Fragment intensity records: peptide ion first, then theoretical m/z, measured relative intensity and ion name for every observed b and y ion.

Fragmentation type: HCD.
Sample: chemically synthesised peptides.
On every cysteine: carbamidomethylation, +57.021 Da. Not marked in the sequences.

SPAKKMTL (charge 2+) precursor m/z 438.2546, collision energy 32
394.739 (100) [y7 2+];
691.417 (42) [y6];
620.380 (23) [y5];
185.092 (22) [b2];
233.150 (19) [y2];
492.285 (16) [y4];
643.360 (12) [b6];
132.102 (11) [y1];
372.707 (8) [b7 2+];
256.129 (7) [b3];
788.470 (6) [y7];
512.319 (6) [b5];
346.212 (6) [y6 2+];
384.224 (6) [b4];
744.407 (5) [b7];
322.183 (3) [b6 2+];
364.190 (3) [y3]

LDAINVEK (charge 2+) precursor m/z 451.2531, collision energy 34
229.118 (100) [b2];
788.415 (98) [y7];
489.267 (86) [y4];
673.388 (85) [y6];
276.155 (53) [y2];
300.155 (48) [b3];
375.224 (37) [y3];
602.351 (35) [y5];
147.113 (22) [y1];
527.282 (8) [b5]

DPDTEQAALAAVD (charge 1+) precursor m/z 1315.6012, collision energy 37
213.087 (100) [b2];
328.114 (96) [b3];
757.300 (71) [b7];
429.162 (48) [b4];
558.204 (41) [b5];
686.263 (41) [b6];
828.337 (35) [b8]